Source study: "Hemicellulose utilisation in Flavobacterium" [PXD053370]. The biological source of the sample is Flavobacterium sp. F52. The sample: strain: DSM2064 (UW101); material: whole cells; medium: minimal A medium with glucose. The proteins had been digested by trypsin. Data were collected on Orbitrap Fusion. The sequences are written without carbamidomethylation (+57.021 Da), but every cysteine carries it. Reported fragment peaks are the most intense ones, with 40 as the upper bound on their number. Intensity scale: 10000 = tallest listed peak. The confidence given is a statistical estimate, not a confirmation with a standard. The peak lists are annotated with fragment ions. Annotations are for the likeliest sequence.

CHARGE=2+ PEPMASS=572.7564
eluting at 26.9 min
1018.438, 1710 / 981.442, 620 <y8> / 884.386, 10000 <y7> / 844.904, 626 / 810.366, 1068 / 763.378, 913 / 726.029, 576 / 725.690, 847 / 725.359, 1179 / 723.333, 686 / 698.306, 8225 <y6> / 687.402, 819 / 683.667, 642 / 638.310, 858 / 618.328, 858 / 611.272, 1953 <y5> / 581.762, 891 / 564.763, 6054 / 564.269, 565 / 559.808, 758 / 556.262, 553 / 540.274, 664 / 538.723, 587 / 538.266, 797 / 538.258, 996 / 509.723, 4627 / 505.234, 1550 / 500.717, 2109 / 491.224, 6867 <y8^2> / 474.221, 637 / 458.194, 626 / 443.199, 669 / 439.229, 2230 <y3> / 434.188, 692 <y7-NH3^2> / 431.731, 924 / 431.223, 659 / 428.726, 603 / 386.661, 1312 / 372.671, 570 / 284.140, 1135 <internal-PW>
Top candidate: YPWSGDYTR
Confidence: 0.99
PTMs: none | Calculated mass: 1143.4985 Da | Precursor mass error: -0.2 ppm | Matched intensity: 46% | Cleavages seen: 5 of 8 | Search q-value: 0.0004 | Residues whose order the peaks leave open: G5-D6, Y7-R9